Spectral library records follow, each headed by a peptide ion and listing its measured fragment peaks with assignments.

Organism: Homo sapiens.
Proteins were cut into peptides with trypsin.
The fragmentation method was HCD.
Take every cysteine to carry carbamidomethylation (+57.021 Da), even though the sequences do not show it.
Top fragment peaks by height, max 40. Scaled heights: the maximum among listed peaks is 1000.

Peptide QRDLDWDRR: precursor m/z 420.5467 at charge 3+
m=112.088 i=37 <R-NH3 immonium>
m=115.087 i=35
m=120.081 i=53
m=129.103 i=44
m=149.023 i=119
m=159.092 i=96 <W immonium>
m=166.114 i=580 <y_2 2+>
m=171.150 i=56
m=175.119 i=264 <y_1>
m=201.123 i=64 <int(DL-CO)>
m=209.092 i=48
m=229.118 i=39 <int(DL)>
m=286.151 i=37
m=299.640 i=125
m=308.153 i=63 <y_4-NH3 2+>
m=314.194 i=35 <y_2-NH3>
m=316.667 i=1000 <y_4 2+>
m=331.219 i=37 <y_2>
m=383.167 i=53 <b_3-NH3>
m=385.184 i=37
m=394.193 i=36
m=400.195 i=426 <b_3>
m=414.545 i=136 <p-H2O 3+>
m=414.874 i=230 <p-NH3 3+>
m=429.221 i=58 <y_3-NH3>
m=430.723 i=233 <y_6 2+>
m=466.252 i=59
m=476.228 i=63
m=488.235 i=112 <y_7 2+>
m=514.274 i=59
m=530.281 i=47
m=552.267 i=39
m=610.296 i=48 <b_5-H2O>
m=611.289 i=135
m=613.313 i=57
m=615.303 i=50 <y_4-NH3>
m=628.307 i=508 <b_5>
m=702.389 i=38
m=858.422 i=35
m=929.411 i=100 <b_7>
Estimated confidence: firm

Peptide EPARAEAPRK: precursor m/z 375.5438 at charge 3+
m=102.055 i=471 <a_1>
m=110.071 i=472
m=112.087 i=169 <R-NH3 immonium>
m=115.087 i=151
m=129.102 i=753 <y_1-H2O>
m=130.086 i=447 <y_1-NH3>
m=147.113 i=710 <y_1>
m=174.087 i=186
m=181.097 i=227
m=183.112 i=209
m=200.637 i=273 <y_3 2+>
m=202.081 i=140
m=209.091 i=204 <b_2-H2O>
m=218.150 i=181
m=218.618 i=576 <b_4-H2O 2+>
m=236.155 i=390 <y_4 2+>
m=252.134 i=199
m=254.161 i=137 <int(PR)>
m=262.139 i=145
m=272.171 i=351
m=334.689 i=170
m=343.208 i=183
m=344.177 i=144
m=365.185 i=268
m=366.689 i=277
m=369.540 i=470 <p-H2O 3+>
m=384.175 i=142
m=385.717 i=157
m=400.266 i=1000 <y_3>
m=414.241 i=313 <y_7 2+>
m=436.230 i=647 <b_4-H2O>
m=449.764 i=372 <y_8 2+>
m=471.303 i=598 <y_4>
m=478.269 i=395
m=489.758 i=157 <b_9 2+>
m=507.267 i=687 <b_5-H2O>
m=549.307 i=245
m=582.330 i=139 <y_5-H2O>
m=608.315 i=161
m=636.310 i=697 <b_6-H2O>
Estimated confidence: firm